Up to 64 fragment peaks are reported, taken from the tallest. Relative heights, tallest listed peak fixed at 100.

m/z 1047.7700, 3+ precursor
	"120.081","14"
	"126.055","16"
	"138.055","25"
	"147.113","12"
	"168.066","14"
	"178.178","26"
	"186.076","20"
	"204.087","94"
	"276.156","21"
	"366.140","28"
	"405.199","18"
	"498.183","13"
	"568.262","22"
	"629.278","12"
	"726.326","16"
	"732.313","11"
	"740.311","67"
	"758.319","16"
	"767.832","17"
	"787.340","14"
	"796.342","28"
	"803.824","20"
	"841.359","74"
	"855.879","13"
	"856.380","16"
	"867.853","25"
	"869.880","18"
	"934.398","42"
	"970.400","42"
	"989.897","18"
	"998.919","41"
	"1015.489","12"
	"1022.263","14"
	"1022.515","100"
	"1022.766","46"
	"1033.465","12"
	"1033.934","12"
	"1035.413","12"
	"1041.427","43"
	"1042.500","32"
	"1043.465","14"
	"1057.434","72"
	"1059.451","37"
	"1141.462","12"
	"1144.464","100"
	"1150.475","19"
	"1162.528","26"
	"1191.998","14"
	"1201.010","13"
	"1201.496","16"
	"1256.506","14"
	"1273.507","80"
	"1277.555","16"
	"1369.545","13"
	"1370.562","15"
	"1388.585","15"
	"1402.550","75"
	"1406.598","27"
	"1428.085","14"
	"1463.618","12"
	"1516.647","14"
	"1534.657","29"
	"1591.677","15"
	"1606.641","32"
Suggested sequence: QGVEDTEKFEDEGAGFEESSETGDYEEK (prob. 0.99)
Mods: none; Elemental formula: C131H189N31O59; Calculated monoisotopic mass: 3140.2742 Da; Share of listed intensity explained: 42%; Source protein: Microtubule associated protein 1B (MAP1B, A0A3Q1MTY6); Position in protein: 915-942; Species: Bos taurus; Residues the ladder does not order: Q1-T6, K8-E10, D11-E12, G13-A14, G15-F16, G23-D24
Peak identities: F immonium = 120.081, y(1) = 147.113, y(2) = 276.156, y(3) = 405.199, y(4) = 568.262, y(6) = 740.311, y(14)(2+) = 803.824, y(7) = 841.359, y(16)(2+) = 867.853, y(8) = 970.400, y(18)(2+) = 989.897, b(19)-H2O(2+) = 1033.934, y(9) = 1057.434, y(10) = 1144.464, y(21)(2+) = 1191.998, b(22)(2+) = 1201.496, y(22)(2+) = 1256.506, y(11) = 1273.507, y(12) = 1402.550, y(14) = 1606.641

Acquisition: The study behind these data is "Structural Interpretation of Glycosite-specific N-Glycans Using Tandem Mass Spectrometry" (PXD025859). Sample details: organism: Mus musculus; material: brain; treatment: sialidase. Protein digestion was performed with trypsin. Spectra were acquired by HCD fragmentation; the instrument was Orbitrap Fusion Lumos.